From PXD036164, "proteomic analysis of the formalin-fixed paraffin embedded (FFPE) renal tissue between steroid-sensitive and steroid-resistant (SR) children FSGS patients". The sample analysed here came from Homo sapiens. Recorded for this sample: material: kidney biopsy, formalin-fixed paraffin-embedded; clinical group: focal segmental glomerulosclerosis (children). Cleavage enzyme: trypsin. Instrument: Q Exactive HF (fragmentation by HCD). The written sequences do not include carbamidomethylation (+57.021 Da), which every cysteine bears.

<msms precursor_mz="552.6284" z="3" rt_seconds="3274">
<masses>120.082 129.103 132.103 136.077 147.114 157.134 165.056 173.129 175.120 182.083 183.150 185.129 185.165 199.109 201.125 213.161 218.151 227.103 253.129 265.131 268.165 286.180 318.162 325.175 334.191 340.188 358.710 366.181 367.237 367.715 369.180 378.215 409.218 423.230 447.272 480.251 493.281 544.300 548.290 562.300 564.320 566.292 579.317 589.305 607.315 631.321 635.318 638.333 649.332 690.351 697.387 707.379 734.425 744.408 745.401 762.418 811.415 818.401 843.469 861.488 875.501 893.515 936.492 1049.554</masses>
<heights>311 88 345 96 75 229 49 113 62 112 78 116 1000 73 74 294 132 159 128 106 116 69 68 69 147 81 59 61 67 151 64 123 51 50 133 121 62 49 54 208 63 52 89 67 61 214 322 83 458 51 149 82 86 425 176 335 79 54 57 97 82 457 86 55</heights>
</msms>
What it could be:
* [Formyl]-HVLQTFGPIPEFSR [favoured, 80%]
* none of these [outside chance, 20%]
Measured neutral mass: 1654.863 Da
What each peak is:
| m/z | ion |
|---|---|
| 635.318 | y5 |
| 120.082 | immonium F |
| 631.321 | y11-NH3(2+) |
| 378.215 | b3 |
| 265.131 | b2 |
| 811.415 | b7 |
| 318.162 | y5(2+) |
| 589.305 | b5-H2O |
| 175.120 | y1 |
| 607.315 | b5 |
| 1049.554 | y9 |
| 409.218 | y3 |
| 423.230 | y7(2+) |